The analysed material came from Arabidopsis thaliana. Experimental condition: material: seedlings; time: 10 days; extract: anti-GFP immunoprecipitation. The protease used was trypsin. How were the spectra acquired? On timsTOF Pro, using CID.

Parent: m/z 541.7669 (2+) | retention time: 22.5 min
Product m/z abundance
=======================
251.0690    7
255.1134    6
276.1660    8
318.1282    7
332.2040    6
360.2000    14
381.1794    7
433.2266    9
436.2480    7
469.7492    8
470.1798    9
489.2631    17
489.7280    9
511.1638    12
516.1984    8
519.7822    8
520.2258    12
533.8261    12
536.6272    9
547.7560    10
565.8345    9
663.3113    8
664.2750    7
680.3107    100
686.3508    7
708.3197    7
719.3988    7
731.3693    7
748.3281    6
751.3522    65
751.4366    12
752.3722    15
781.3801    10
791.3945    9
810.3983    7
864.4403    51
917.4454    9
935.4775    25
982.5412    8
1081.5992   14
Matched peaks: 680.3107 is y6+; 751.3522 is y7+; 864.4403 is y8+; 917.4454 is y9-H2O+; 935.4775 is y9+
Proposed peptide: FALAC[+57.0215]NTSAK
Conf.: 0.90
Modified residues: carbamidomethylation on C5 | Chemical formula: C46H75N13O15S | Calculated monoisotopic mass: 1081.5226 Da | Mass error: -3.1 ppm | Bond coverage: 4 of 9 | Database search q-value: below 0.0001 | Source protein: Replication factor C subunit 2 (RFC2, Q9CAM7) | Position in protein: 146-155 | Precursor neutral mass: 1081.519 Da | Order taken from the database: C5-K10